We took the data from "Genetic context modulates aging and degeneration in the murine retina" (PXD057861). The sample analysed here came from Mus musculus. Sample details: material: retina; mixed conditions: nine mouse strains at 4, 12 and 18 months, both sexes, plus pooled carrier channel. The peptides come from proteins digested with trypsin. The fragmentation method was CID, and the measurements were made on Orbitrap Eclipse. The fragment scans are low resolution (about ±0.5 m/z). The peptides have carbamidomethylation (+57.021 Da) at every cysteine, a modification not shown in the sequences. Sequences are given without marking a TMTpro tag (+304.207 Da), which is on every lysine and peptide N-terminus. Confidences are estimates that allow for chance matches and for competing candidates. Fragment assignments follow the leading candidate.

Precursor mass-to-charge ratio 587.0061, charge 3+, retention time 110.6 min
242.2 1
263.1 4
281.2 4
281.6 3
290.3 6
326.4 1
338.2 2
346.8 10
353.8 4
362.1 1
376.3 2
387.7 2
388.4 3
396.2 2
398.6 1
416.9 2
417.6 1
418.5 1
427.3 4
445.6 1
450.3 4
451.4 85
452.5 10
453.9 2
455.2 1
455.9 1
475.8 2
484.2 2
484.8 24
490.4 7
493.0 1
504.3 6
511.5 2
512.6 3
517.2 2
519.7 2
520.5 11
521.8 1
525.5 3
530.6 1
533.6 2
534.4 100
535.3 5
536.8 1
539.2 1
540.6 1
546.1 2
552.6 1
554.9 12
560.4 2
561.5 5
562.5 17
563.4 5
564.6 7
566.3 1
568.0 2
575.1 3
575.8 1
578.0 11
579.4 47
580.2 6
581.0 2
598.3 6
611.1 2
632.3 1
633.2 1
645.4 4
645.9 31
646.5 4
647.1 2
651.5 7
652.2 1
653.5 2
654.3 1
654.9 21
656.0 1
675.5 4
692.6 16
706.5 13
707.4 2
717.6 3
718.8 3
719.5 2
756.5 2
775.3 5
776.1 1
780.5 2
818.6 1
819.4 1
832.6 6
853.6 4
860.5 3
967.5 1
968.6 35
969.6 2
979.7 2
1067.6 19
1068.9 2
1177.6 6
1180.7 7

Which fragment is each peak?
y1 451.4 | y2 579.4 | y2²⁺ 290.3 | y3²⁺ 346.8 | y5²⁺ 453.9 | b1 376.3 | b3 520.5 | b4 706.5 | b5 853.6 | b5²⁺ 427.3 | b6 968.6 | b6²⁺ 484.8 | b7 1067.6 | b7²⁺ 534.4 | b8 1180.7 | b9²⁺ 654.9 | y2-H2O 561.5 | y2-NH3 562.5 | y3-NH3 675.5 | b9-H2O²⁺ 645.9 | y9²⁺ or y3 692.6 | y1 isotope 452.5 | y2-NH3 isotope 563.4 | y2 isotope 580.2 | b4 isotope 707.4 | b6 isotope 969.6

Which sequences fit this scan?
{"ASGWFDVLQK": "99%"}

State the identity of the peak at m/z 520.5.
Peak m/z 520.5 -> b3: the first 3 residues (ASG), charge 1+.